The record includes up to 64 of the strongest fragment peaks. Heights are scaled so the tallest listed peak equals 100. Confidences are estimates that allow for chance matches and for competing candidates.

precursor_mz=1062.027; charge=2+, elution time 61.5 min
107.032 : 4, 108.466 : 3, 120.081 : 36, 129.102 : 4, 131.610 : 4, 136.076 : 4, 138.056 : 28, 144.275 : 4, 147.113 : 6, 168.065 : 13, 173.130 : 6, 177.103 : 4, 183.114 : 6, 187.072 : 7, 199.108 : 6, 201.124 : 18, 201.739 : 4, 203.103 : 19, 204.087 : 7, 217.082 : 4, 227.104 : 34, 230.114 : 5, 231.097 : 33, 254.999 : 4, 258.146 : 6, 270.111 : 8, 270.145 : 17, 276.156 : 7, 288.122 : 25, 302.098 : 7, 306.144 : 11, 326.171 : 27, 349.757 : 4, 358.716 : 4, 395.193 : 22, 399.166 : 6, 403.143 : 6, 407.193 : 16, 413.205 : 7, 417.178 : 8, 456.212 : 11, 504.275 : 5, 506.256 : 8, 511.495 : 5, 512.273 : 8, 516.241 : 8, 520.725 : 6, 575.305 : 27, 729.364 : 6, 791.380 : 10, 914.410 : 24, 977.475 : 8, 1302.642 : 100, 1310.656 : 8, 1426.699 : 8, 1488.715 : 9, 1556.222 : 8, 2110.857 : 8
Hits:
* TEGFTVSVPEVSVTDADIEK	almost certain
Elemental formula: C92H147N21O36; Calculated mass: 2122.0318 Da; Backbone bonds with an ion: 10 of 19; Protein match: Trigger factor (tig, A0AA87TGH7); Position in protein: 127-146; Measured neutral mass: 2122.039 Da; Order not shown by the fragments: T1-E2, F4-V6, S7-V8, P9-V11, S12-V13, T14-D15, D17-I18
Marked peaks:
ion	m/z
immonium F	120.08
y_1-H2O+	129.10
y_1+	147.11
internal TV-CO	173.13
internal TV-H2O	183.11
internal EG	187.07
internal PE-CO	199.11
internal TV	201.12
a_2+	203.10
internal TD	217.08
internal PE	227.10
b_2+	231.10
y_2-H2O+	258.15
b_3-H2O+	270.11
y_2+	276.16
b_3+	288.12
internal DAD	302.10
internal GFT	306.14
internal VPE	326.17
internal SVPE	413.21
b_4-H2O+	417.18
y_4+	504.28
internal PEVSV	512.27
y_5+	575.31
y_7+	791.38
y_9+	977.48
y_12+	1302.64
y_14+	1488.72

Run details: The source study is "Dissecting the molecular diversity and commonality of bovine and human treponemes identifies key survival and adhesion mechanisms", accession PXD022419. Recorded for this sample: material: cell pellet. Protein digestion was performed with trypsin. MS used: Q Exactive.